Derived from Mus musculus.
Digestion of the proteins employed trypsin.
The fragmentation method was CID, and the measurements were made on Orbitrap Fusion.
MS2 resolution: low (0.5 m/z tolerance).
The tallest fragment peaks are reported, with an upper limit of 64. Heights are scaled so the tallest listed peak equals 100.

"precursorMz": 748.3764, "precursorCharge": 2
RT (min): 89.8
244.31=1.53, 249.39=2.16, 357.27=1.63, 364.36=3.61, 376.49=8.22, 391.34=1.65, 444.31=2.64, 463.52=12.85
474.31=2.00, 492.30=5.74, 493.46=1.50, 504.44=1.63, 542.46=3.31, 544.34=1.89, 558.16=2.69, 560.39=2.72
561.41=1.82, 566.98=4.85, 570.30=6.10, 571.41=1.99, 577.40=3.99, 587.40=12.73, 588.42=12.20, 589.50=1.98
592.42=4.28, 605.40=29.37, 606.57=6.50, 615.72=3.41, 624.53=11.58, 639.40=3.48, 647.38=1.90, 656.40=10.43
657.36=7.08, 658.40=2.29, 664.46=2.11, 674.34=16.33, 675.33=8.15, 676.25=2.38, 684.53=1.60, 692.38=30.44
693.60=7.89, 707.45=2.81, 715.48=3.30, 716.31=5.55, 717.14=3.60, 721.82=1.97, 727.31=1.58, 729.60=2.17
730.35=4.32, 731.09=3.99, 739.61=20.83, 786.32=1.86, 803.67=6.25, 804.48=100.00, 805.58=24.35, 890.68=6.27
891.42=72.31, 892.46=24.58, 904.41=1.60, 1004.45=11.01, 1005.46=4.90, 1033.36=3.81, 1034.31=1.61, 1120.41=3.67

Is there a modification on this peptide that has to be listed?
Yes, the peptide carries a TMT 6/10/11-plex tag on K11.

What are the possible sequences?
TFDQLSPDESK[TMT6plex] (very strong)

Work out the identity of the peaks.
364.36 (b3); 376.49 (y1); 463.52 (y2); 492.30 (b4); 493.46 (b4 isotope); 566.98 (y8++); 577.40 (a5); 587.40 (b5-H2O); 592.42 (y3); 605.40 (b5); 606.57 (b5 isotope); 624.53 (y9++); 664.46 (a6); 674.34 (b6-H2O); 692.38 (b6); 707.45 (y4); 739.61 (parent-H2O++); 804.48 (y5); 805.58 (y5 isotope); 891.42 (y6); 892.46 (y6 isotope); 1004.45 (y7); 1005.46 (y7 isotope); 1033.36 (b9); 1034.31 (b9 isotope); 1120.41 (b10)